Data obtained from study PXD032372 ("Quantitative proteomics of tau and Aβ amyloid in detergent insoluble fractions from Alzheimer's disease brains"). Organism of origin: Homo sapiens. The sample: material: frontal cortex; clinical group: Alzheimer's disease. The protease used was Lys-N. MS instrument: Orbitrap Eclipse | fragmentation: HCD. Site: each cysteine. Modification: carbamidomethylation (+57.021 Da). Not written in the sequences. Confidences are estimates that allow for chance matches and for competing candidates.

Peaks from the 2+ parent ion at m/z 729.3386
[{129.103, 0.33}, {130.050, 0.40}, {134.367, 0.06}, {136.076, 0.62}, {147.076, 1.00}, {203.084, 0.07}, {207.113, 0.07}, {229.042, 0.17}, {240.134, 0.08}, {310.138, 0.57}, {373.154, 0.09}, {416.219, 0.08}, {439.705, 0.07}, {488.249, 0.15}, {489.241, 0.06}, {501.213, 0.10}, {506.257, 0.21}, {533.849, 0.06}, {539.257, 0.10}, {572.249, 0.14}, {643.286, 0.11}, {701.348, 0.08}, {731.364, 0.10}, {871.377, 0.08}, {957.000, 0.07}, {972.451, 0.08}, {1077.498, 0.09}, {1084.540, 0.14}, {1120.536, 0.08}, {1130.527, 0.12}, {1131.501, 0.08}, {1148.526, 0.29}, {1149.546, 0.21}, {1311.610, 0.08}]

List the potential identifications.
KEFTPQM[+15.9949]QAAYQ
Conf.: confident

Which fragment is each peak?
y1-NH3 = 130.05, imm Y = 136.08, y1 = 147.08, b2-H2O = 240.13, y2 = 310.14, int. PQM[+15.9949] = 373.15, b7 2+ = 439.71, b4-H2O = 488.25, int. PQM[+15.9949]Q = 501.21, b4 = 506.26, b9 2+ = 539.26, int. PQM[+15.9949]QA = 572.25, int. PQM[+15.9949]QAA = 643.29, b6 = 731.36, b9 = 1077.50, b10-CH4SO = 1084.54, a10 = 1120.54, b10-H2O = 1130.53, b10-NH3 = 1131.50, b10 = 1148.53, b11 = 1311.61

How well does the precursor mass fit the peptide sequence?
m/z calculated: 729.3401. Resulting error: -2.1 ppm.